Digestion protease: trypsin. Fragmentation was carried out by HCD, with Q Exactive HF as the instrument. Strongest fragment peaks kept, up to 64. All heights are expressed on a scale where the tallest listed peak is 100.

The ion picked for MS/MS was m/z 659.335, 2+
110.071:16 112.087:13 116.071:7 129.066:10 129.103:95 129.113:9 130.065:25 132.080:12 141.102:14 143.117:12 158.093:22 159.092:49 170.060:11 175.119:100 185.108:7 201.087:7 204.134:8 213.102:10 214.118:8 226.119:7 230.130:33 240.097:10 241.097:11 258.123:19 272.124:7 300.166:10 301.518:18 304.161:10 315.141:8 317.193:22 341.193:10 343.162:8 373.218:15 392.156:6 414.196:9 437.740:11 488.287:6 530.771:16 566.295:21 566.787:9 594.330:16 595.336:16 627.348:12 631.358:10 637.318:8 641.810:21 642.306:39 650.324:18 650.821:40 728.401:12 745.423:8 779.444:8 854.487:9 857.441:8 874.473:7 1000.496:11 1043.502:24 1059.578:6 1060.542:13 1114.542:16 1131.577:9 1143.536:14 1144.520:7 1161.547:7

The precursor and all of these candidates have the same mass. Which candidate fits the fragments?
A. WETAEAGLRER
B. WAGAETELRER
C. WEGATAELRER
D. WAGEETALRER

The answer is D. Count of matched b and y ions: 5 for A, 9 for B, 7 for C and 13 for D.

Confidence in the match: firm, 99%
Peak annotations: {"175.119": "y1+", "159.092": "immonium W", "650.821": "precursor-NH3++", "230.130": "a2+", "1043.502": "y9-NH3+", "158.093": "y1-NH3+", "566.295": "y10++", "258.123": "b2+", "650.324": "precursor-H2O++", "1114.542": "y10-NH3+", "530.771": "y9++", "373.218": "y6++", "1143.536": "b10+", "112.087": "immonium R-NH3", "1060.542": "y9+", "728.401": "y6-NH3+", "627.348": "y5-NH3+", "437.740": "y7++", "129.066": "AG internal", "304.161": "y2+", "129.113": "immonium R", "1131.577": "y10+", "745.423": "y6+", "857.441": "y7-NH3+", "315.141": "b3+", "874.473": "y7+"}